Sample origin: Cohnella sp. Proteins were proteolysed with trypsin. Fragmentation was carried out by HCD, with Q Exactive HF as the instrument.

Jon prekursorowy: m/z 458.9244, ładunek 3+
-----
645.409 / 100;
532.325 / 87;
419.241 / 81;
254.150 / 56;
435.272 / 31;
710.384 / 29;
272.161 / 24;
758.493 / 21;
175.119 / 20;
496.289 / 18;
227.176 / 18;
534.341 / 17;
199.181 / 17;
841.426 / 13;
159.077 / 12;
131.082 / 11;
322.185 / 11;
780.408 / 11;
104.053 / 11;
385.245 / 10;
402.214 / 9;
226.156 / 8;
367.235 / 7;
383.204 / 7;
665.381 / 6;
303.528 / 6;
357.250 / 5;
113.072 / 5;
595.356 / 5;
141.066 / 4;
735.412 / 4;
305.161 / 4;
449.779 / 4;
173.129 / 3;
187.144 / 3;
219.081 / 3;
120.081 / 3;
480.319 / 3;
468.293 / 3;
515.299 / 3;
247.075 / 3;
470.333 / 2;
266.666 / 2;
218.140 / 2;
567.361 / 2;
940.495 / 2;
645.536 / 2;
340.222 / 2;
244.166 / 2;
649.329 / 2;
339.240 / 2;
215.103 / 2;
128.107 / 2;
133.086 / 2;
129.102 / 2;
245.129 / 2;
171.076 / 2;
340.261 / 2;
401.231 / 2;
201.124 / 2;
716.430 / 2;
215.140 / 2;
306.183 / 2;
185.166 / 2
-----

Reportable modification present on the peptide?
None to report.

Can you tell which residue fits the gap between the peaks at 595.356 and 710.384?
The gap is 115.028, which matches aspartate (D), residue mass 115.027.

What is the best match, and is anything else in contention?
RPELVDMVIFR - very high, 99%

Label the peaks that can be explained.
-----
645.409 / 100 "?";
532.325 / 87 "?";
419.241 / 81 "?";
254.150 / 56 "?";
435.272 / 31 "y3";
710.384 / 29 "b6";
272.161 / 24 "?";
758.493 / 21 "?";
175.119 / 20 "y1";
496.289 / 18 "b4";
227.176 / 18 "?";
534.341 / 17 "y4";
199.181 / 17 "?";
841.426 / 13 "b7";
159.077 / 12 "?";
131.082 / 11 "?";
322.185 / 11 "y2";
780.408 / 11 "y6";
104.053 / 11 "imm M";
385.245 / 10 "?";
402.214 / 9 "?";
226.156 / 8 "?";
367.235 / 7 "?";
383.204 / 7 "b3";
665.381 / 6 "y5";
303.528 / 6 "?";
357.250 / 5 "?";
113.072 / 5 "?";
595.356 / 5 "b5";
141.066 / 4 "?";
735.412 / 4 "?";
305.161 / 4 "y2-NH3";
449.779 / 4 "?";
173.129 / 3 "?";
187.144 / 3 "?";
219.081 / 3 "?";
120.081 / 3 "imm F";
480.319 / 3 "?";
468.293 / 3 "a4";
515.299 / 3 "?";
247.075 / 3 "?";
470.333 / 2 "?";
266.666 / 2 "?";
218.140 / 2 "y3++";
567.361 / 2 "a5";
940.495 / 2 "b8";
645.536 / 2 "?";
340.222 / 2 "?";
244.166 / 2 "?";
649.329 / 2 "?";
339.240 / 2 "?";
215.103 / 2 "?";
128.107 / 2 "?";
133.086 / 2 "?";
129.102 / 2 "?";
245.129 / 2 "?";
171.076 / 2 "?";
340.261 / 2 "?";
401.231 / 2 "?";
201.124 / 2 "?";
716.430 / 2 "?";
215.140 / 2 "?";
306.183 / 2 "?";
185.166 / 2 "?"
-----

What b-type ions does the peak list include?
b3, b4, b5, b6, b7 and b8.

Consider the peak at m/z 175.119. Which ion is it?
At m/z 175.119: y1, corresponding to the last residue (R), charge 1+.